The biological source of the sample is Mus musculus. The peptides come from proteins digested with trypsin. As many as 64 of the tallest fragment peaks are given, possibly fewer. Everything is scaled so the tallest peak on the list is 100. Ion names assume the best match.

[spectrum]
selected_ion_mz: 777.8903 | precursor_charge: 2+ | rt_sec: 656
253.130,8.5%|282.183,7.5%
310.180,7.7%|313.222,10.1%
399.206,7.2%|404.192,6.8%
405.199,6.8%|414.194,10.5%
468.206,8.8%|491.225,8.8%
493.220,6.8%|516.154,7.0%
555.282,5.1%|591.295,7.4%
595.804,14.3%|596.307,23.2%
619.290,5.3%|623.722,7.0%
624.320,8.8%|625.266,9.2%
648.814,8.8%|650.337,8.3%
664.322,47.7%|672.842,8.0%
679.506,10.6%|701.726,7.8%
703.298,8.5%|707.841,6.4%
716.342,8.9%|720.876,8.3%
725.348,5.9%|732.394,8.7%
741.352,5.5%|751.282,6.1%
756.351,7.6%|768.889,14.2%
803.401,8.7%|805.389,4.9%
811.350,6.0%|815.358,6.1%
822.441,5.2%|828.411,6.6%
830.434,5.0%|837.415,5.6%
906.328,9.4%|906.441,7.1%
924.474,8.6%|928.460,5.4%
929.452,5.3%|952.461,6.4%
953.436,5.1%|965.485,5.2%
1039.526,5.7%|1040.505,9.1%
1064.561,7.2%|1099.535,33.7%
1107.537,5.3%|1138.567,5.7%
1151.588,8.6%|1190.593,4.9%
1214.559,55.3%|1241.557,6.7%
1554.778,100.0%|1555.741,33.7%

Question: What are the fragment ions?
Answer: 313.22 (a3), 404.19 (y3), 491.23 (y4), 664.32 (y11^2+), 720.88 (y12^2+), 768.89 (precursor-H2O^2+), 828.41 (b7), 837.42 (y7-H2O), 952.46 (y8), 965.49 (b8), 1064.56 (b9), 1099.54 (y9), 1151.59 (b10), 1214.56 (y10), 1554.78 (precursor)

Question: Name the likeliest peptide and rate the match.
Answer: NILDFPQHVSPC(+57.02)K
Match probability: 99%
Not ruled out: nothing close

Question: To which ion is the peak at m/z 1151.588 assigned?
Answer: The annotation at m/z 1151.588 is b10, which stands for the first 10 residues (NILDFPQHVS), charge 1+.